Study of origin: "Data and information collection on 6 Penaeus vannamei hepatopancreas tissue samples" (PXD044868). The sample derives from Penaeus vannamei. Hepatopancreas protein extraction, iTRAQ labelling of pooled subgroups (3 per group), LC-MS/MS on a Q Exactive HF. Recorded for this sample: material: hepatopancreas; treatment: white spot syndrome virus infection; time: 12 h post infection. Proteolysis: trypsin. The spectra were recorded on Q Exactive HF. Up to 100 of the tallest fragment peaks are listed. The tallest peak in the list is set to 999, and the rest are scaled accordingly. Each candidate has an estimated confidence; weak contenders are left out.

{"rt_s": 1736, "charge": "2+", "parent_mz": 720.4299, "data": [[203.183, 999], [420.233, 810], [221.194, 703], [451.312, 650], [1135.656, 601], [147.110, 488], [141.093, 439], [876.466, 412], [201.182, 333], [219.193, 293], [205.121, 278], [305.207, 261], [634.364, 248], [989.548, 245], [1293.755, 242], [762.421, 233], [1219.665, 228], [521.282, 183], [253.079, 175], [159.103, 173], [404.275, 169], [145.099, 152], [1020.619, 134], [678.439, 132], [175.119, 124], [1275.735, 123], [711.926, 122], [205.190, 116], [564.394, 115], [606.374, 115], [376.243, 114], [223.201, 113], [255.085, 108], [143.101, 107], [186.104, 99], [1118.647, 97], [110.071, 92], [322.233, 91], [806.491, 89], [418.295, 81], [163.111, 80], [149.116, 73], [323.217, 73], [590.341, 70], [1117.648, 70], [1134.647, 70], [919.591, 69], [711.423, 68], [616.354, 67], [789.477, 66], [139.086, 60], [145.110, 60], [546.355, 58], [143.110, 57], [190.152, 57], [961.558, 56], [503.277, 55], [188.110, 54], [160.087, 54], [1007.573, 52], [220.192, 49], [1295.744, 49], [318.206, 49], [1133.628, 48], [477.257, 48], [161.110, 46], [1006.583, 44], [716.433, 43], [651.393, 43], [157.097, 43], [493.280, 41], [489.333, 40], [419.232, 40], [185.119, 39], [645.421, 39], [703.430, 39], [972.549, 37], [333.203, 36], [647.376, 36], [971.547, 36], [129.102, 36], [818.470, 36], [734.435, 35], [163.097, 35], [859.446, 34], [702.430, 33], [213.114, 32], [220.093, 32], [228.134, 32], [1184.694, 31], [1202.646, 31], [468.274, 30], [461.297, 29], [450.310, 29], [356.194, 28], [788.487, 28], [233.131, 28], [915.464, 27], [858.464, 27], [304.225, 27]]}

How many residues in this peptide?
Number of residues: 7.

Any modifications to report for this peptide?
Yes, the peptide carries an iTRAQ 8-plex tag on the N-terminus and an iTRAQ 8-plex tag on K7.

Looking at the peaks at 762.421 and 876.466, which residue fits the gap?
The spacing of 114.045 matches asparagine (N), whose residue mass is 114.043.

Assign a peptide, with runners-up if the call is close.
[+304.2054]-DTLQNIK[+304.2054] - 0.90

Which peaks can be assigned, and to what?
m/z 420.233: b1
m/z 451.312: y1
m/z 876.466: b5
m/z 305.207: cleaved tag
m/z 634.364: b3
m/z 989.548: b6
m/z 762.421: b4
m/z 521.282: b2
m/z 1020.619: y6
m/z 678.439: y3
m/z 711.926: p-NH3++
m/z 564.394: y2
m/z 606.374: a3
m/z 806.491: y4
m/z 919.591: y5
m/z 711.423: p-H2O++
m/z 616.354: b3-H2O
m/z 789.477: y4-NH3
m/z 503.277: b2-H2O
m/z 493.280: a2
m/z 972.549: b6-H2O 13C
m/z 971.547: b6-H2O
m/z 859.446: b5-NH3
m/z 788.487: y4-H2O
m/z 858.464: b5-H2O